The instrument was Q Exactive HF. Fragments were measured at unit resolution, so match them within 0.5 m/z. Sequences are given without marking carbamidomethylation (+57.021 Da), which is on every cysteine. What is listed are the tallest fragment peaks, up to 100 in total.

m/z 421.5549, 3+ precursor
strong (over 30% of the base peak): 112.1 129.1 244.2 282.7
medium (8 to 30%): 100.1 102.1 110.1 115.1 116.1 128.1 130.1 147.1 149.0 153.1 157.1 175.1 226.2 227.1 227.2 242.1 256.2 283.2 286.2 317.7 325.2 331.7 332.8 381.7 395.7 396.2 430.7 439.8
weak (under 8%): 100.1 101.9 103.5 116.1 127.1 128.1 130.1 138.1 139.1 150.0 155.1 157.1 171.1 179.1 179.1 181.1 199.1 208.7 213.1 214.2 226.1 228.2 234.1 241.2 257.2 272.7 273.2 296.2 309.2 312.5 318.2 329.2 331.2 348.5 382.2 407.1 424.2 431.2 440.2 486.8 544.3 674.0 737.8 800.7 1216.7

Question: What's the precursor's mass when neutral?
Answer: (m/z − 1.00728) × 3 = 1261.643 Da.

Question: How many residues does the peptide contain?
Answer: Residues: 11.

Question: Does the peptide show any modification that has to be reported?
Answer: The answer is no.

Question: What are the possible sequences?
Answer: RGDSQPYQALK (prob. 90%); or RPS[Phospho]ELPKDIK (prob. 5%)
The evidence is split between these peptides.

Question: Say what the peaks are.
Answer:
m/z 147.1: y1
m/z 331.2: y3
m/z 424.2: y7^2+
m/z 329.2: b3
m/z 208.7: b4^2+
m/z 544.3: b5
m/z 272.7: b5^2+
m/z 242.1: y2-H2O
m/z 129.1: a1 or y1-H2O

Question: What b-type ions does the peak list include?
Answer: b3, b4 and b5.

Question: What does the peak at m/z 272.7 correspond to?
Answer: Ion b5^2+ is the peak at m/z 272.7: the first 5 residues (RGDSQ), charge 2+.